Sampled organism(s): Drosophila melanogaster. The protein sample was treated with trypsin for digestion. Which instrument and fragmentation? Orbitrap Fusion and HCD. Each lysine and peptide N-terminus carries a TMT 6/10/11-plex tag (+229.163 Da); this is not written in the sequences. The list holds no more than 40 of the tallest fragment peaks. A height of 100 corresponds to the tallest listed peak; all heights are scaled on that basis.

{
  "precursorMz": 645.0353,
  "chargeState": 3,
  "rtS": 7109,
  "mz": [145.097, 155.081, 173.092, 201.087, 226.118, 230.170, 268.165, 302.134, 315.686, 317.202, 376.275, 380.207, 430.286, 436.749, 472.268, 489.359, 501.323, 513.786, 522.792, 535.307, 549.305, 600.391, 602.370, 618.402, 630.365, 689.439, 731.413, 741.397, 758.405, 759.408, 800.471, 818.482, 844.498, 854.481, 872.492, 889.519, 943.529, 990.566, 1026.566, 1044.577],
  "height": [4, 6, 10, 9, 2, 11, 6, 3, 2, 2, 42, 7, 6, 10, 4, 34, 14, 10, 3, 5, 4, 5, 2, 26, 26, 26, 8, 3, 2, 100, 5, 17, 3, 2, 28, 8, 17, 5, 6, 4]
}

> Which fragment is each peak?
145.097 int. AT-CO, 155.081 int. AT-H2O, 173.092 int. AT, 201.087 int. AE, 230.170 whole tag, 302.134 int. TAE, 317.202 b1, 376.275 y1, 430.286 b2, 436.749 y6-NH3^2, 489.359 y2, 501.323 b3, 522.792 y8-NH3^2, 600.391 y3-H2O, 602.370 a4, 618.402 y3, 630.365 b4, 689.439 y4, 731.413 a5, 741.397 b5-H2O, 759.408 b5, 800.471 y5-H2O, 818.482 y5, 844.498 a6, 854.481 b6-H2O, 872.492 b6, 889.519 y6, 943.529 b7, 990.566 y7, 1026.566 b8-H2O, 1044.577 b8

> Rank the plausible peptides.
SLAEELATAEAELK
Reliability: high, 99%